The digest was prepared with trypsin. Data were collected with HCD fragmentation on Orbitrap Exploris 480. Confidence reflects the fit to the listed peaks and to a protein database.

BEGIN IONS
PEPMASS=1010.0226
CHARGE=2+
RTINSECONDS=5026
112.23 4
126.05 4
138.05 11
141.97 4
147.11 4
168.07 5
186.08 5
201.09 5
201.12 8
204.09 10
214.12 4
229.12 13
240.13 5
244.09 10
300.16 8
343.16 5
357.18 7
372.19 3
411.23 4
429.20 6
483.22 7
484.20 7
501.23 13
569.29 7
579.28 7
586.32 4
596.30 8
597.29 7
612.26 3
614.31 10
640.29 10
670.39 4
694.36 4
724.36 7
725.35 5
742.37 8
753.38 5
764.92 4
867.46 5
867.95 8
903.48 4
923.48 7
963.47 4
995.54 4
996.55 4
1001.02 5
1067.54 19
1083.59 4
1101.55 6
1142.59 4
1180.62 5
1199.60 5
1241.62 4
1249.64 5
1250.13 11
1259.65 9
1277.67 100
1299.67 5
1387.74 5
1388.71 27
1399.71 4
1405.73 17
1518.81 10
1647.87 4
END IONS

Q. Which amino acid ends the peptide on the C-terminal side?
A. It is lysine (K).

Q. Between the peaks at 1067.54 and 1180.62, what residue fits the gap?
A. Subtraction gives 113.08, which matches the residue mass of leucine or isoleucine (L/I) (113.08).

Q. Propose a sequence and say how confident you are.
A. GTVNEIQPLGSGLINDTYK
Estimated confidence: 99%

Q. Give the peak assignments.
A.
y12 1277.67
y13-NH3 1388.71
y10 1067.54
y13 1405.73
b5 501.23
y14 1518.81
y5 640.29
b6 614.31
int NE 244.09
y12-H2O 1259.65
b6-H2O 596.30
int TV 201.12
b7 742.37
b5-H2O 483.22
int NEI 357.18
b6-NH3 597.29
y8 923.48
b5-NH3 484.20
b7-H2O 724.36
b7-NH3 725.35
y6 753.38
b3-H2O 240.13
p-H2O++ 1001.02
y11 1180.62
b13-NH3 1249.64
int VNE 343.16
a6 586.32
y13-H2O++ 694.36
y1 147.11
int VN 214.12
b4 372.19

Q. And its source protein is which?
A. Mucin-desulfating sulfatase (HMPREF2531_04781, A0A139KSS7, Bacteroides intestinalis), residues 15 to 33; number of other genes with the same peptide: 5.

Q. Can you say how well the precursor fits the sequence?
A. Calculated m/z: 1010.0233; error: -0.7 ppm.

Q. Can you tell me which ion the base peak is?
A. The peak at m/z 1277.67 is the ion y12, which here means the last 12 residues (PLGSGLINDTYK), charge 1+.